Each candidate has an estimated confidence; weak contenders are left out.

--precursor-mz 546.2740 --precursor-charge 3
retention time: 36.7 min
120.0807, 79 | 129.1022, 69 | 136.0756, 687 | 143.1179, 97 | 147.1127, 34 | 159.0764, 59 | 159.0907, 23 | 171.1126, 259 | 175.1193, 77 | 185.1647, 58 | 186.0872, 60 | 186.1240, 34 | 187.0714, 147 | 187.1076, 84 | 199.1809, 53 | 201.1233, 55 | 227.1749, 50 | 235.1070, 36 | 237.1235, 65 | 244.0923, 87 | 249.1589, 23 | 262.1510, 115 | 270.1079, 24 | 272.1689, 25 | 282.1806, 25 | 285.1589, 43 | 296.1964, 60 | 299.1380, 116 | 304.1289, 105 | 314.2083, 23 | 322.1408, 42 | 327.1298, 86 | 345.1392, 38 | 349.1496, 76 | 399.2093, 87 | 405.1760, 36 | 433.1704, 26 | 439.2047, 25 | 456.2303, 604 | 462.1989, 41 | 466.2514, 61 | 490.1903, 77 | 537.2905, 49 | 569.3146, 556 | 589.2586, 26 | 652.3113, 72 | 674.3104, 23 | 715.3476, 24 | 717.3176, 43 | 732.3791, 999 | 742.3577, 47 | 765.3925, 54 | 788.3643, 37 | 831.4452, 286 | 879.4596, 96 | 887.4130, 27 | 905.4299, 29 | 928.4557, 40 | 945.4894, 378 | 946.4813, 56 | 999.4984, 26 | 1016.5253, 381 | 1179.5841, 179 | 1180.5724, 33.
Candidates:
1. LGEGTYANVYLGHSR - very high
Mods: none
Chemical formula: C72H109N21O23
Calculated monoisotopic mass: 1635.8005 Da
Precursor mass error: -0.2 ppm
Bonds covered: 11 of 14
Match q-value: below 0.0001
Neutral mass: 1635.800 Da
Order not fixed by the main ion series: L1-G2, E3-T5
Peak assignments:
Y immonium: 136.0756
a2: 143.1179
int GT: 159.0764
b2: 171.1126
y1: 175.1193
int AN: 186.0872
int GE: 187.0714
int YA: 235.1070
int GEG: 244.0923
y2: 262.1510
y5++: 285.1589
int GTY-H2O: 304.1289
int GTY: 322.1408
int GEGT: 345.1392
int YAN: 349.1496
y3: 399.2093
y4-NH3: 439.2047
y4: 456.2303
y5: 569.3146
b7-H2O: 674.3104
y6-NH3: 715.3476
y6: 732.3791
y7: 831.4452
b9: 905.4299
y8-NH3: 928.4557
y8: 945.4894
y9-NH3: 999.4984
y9: 1016.5253
y10: 1179.5841

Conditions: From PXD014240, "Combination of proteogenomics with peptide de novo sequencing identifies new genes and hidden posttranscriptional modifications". The sample was obtained from Sordaria macrospora. Recorded for this sample: strain: R19027 (wild type); genotype: wild type; genome: PRJNA391581; material: mycelium; time: 7 days; medium: BMM liquid medium; method: trypsin digestion, pH 8. Digestion enzyme: trypsin.